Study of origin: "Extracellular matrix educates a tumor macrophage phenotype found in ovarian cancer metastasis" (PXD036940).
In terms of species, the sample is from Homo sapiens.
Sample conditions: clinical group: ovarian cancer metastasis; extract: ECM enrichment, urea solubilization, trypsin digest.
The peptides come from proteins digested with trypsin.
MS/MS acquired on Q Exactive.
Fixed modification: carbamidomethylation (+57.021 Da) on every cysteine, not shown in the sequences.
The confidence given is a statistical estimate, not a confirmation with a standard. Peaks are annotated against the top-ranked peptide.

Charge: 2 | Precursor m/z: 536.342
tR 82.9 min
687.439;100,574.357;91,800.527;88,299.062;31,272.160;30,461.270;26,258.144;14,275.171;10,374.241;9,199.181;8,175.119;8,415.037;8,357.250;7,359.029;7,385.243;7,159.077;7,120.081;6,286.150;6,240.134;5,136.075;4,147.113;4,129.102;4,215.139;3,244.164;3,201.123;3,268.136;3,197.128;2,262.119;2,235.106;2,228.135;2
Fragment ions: 147.11 y1+ +K, 275.17 y2+ +Q, 374.24 y3+ +V, 461.27 y4+ +S, 574.36 y5+ +L, 687.44 y6+ +L, 800.53 y7+ +L, 159.08 b2+ +TG, 272.16 b3+ +L, 385.24 b4+ +L, 129.10 y1-H2O+, 258.14 y2-NH3+, 244.16 a3+, 357.25 a4+, 201.12 int(LS), 228.14 int(VQ)
What it could be:
* TGLLLLSVQK - 99%
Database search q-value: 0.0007
Source protein: Desmoplakin (DSP, P15924)
Protein positions: 2196-2205
Taxon: Homo sapiens
Precursor neutral mass: 1070.669 Da
Peptide ends: one end was not made by the enzyme
Residues the ladder does not order: T1-G2